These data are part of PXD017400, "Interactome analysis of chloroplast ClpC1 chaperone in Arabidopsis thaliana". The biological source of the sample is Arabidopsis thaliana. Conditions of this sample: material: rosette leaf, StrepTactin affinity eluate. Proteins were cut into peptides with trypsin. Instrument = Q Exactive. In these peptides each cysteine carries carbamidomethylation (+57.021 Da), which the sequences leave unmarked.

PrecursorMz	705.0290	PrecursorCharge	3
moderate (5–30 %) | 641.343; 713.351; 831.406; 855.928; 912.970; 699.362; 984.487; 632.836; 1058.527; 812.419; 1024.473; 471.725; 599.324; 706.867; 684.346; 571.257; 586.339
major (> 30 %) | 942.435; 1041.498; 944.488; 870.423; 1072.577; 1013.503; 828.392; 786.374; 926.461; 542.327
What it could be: {"VVRDENN(deam)NVKLECPAINK": 0.80, "VVRDENNN(deam)VKLECPAINK": 0.10, "VVRDEN(deam)NNVKLECPAINK": 0.05}
The fragments leave the site open.
Assigned peaks (top candidate): 471.73 (b8²⁺), 542.33 (y5), 586.34 (y10²⁺), 599.32 (b5), 632.84 (b11-H2O²⁺), 699.36 (parent-NH3³⁺), 713.35 (b6), 786.37 (b13²⁺), 828.39 (b7), 831.41 (y7), 870.42 (b15²⁺), 926.46 (y8-H2O), 942.44 (b8), 944.49 (y8), 1013.50 (a9), 1024.47 (b9-NH3), 1041.50 (b9), 1072.58 (y9)